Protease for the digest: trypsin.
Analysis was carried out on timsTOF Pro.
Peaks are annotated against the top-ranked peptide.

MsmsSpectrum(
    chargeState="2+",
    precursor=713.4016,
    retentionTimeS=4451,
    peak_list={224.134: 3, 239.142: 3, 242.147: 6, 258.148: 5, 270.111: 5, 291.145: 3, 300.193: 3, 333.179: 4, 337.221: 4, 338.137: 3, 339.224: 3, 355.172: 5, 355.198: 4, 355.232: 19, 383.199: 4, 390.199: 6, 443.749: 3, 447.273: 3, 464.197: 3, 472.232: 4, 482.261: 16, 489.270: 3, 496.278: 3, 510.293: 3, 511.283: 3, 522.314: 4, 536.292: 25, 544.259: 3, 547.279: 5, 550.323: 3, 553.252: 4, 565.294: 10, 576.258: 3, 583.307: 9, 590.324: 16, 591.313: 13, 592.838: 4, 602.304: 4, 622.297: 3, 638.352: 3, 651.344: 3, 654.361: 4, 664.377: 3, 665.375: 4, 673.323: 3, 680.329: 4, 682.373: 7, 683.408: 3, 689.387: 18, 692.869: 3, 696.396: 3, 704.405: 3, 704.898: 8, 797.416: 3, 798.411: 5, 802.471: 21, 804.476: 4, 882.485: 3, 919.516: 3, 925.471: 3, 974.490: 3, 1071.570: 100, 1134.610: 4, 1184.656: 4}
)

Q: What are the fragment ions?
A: 242.147 b2, 258.148 y2-NH3, 270.111 PGD internal, 300.193 VTV internal, 337.221 b3-H2O, 355.232 b3, 390.199 y3, 482.261 PGDLV internal, 489.270 y4, 536.292 y10^2, 590.324 y5, 592.838 y11^2, 689.387 y6, 704.405 precursor-H2O^2, 704.898 precursor-NH3^2, 802.471 y7, 919.516 b9-H2O, 1071.570 y10, 1134.610 b11-NH3, 1184.656 y11

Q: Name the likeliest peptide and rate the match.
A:
#1 QLLPGDLVTVDQK [near certain, 99%]

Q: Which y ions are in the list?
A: y3, y4, y5, y6, y7, y10 and y11.

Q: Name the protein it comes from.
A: Small ribosomal subunit protein uS4m (nam9, O60063), residues 136 to 148.

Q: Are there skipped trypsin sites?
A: No site was missed.

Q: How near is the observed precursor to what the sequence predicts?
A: Taking 713.4010 as the calculated m/z, the error equals +0.8 ppm.